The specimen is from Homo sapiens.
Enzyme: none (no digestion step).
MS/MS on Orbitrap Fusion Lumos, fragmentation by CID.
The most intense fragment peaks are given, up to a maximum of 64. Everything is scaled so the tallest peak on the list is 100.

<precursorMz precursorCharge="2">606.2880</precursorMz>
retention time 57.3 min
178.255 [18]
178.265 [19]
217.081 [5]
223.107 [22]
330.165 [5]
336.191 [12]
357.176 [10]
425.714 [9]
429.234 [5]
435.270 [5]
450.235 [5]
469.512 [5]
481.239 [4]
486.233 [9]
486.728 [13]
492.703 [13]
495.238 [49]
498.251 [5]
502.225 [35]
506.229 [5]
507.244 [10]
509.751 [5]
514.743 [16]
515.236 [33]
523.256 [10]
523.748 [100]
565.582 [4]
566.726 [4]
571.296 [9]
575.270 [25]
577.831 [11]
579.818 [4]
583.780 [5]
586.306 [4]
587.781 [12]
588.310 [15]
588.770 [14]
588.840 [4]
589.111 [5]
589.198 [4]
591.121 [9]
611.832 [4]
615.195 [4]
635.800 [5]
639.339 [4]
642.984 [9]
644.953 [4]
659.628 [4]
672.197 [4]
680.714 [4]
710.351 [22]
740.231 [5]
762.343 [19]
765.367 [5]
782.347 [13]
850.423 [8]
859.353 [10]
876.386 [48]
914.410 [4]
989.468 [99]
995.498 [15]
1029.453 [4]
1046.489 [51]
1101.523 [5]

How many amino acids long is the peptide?
It has 10 residues.

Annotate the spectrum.
223.11 y2
336.19 y3
450.24 y4
710.35 y6
995.50 y8
498.25 y8^2
217.08 b2
502.23 b4
762.34 b6
876.39 b7
989.47 b8
495.24 b8^2
1046.49 b9
523.75 b9^2
859.35 b7-17
486.23 b8-18^2
486.73 b8-17^2
1029.45 b9-17
514.74 b9-18^2
515.24 b9-17^2

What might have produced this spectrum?
SEERPYNLGF, probability 0.99

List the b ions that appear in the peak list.
b2, b4, b6, b7, b8 and b9.